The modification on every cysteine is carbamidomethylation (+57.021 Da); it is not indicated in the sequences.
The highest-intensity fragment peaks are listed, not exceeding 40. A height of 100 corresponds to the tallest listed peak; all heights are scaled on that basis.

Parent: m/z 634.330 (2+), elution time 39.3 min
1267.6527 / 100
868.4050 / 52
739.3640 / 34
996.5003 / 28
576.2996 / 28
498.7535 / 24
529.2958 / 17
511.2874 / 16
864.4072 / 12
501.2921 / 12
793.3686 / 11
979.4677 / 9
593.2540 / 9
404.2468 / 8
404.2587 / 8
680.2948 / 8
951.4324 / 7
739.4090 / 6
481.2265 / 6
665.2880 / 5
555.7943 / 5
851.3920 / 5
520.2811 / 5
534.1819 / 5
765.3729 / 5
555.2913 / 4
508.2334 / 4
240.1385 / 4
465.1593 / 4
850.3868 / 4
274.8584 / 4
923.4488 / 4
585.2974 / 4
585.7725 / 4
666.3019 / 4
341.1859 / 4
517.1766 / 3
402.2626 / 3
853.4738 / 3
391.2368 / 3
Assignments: 404.2468 -> y4, 576.2996 -> y6, 739.3640 -> y7, 868.4050 -> y8, 996.5003 -> y9, 498.7535 -> y9++, 555.2913 -> y10++, 529.2958 -> b5, 864.4072 -> b8, 951.4324 -> b9, 850.3868 -> y8-H2O, 851.3920 -> y8-NH3, 979.4677 -> y9-NH3, 511.2874 -> b5-H2O, 923.4488 -> a9, 1267.6527 -> precursor, 465.1593 -> internal EYGD, 555.7943 -> y10++ M+1
Ranked matches:
#1 SALKEYGDSIGK: secure
Modified residues: none
Formula: C55H90N14O20
Theoretical neutral mass: 1266.6456 Da
Share of listed intensity explained: 75%
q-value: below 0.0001
From protein: Stress response protein ish1 (ish1, Q9Y7X6)
Residues: 583-594
Precursor neutral mass: 1266.645 Da
Stretches of unproven order: S1-A2, G7-D8, I10-K12

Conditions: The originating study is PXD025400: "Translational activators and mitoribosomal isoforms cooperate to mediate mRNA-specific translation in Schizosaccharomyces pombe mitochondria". Species: Schizosaccharomyces pombe 927. Sample conditions: material: mitochondria; extract: anti-cMyc immunoprecipitate. Digestion was done with trypsin. The instrument in this experiment was timsTOF Pro.